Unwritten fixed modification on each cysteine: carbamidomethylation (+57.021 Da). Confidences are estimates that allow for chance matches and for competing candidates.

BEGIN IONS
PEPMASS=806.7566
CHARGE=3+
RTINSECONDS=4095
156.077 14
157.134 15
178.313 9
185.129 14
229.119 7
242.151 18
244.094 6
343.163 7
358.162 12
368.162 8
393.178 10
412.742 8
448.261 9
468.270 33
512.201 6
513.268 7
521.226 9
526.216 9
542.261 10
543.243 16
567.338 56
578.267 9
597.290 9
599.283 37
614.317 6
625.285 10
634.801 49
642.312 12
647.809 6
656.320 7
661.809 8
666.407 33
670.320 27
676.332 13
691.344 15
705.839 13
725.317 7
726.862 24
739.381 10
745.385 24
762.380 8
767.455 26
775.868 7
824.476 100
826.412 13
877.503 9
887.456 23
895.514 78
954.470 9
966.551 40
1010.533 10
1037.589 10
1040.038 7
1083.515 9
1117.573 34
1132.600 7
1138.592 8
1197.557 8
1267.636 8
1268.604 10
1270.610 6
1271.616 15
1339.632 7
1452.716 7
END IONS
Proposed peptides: {"LAPSYIHEVQENAAAGTVVGRVH": "99%"}
PTMs: none
Formula: C106H168N32O33
Backbone bonds with an ion: 14 of 22
From protein: Cadherin-11 (CDH11, P55287)
Protein positions: 384-406
Labelled peaks: 156.077 [y(1)]; 157.134 [a(2)]; 185.129 [b(2)]; 229.119 [int(EV)]; 244.094 [int(EN)]; 412.742 [y(8)^2]; 448.261 [y(9)^2]; 468.270 [y(4)]; 567.338 [y(5)]; 666.407 [y(6)]; 691.344 [b(12)^2]; 726.862 [b(13)^2]; 745.385 [y(21)^3]; 762.380 [b(14)^2]; 767.455 [y(7)]; 824.476 [y(8)]; 826.412 [b(16)^2]; 877.503 [y(9)-18]; 887.456 [y(17)^2]; 895.514 [y(9)]; 966.551 [y(10)]; 1010.533 [b(9)]; 1037.589 [y(11)]; 1117.573 [y(21)^2]; 1138.592 [b(10)]; 1267.636 [b(11)]; 1452.716 [b(13)]

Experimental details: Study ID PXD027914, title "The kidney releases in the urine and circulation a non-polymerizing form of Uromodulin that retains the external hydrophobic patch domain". The analysed material came from Homo sapiens. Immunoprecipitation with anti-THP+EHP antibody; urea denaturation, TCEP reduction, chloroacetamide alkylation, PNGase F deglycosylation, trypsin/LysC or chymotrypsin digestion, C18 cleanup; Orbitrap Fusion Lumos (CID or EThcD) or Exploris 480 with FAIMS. Recorded for this sample: method: Orbitrap Fusion Lumos, chymotrypsin digest, EThcD. The proteins had been digested by chymotrypsin. The method of fragmentation was HCD.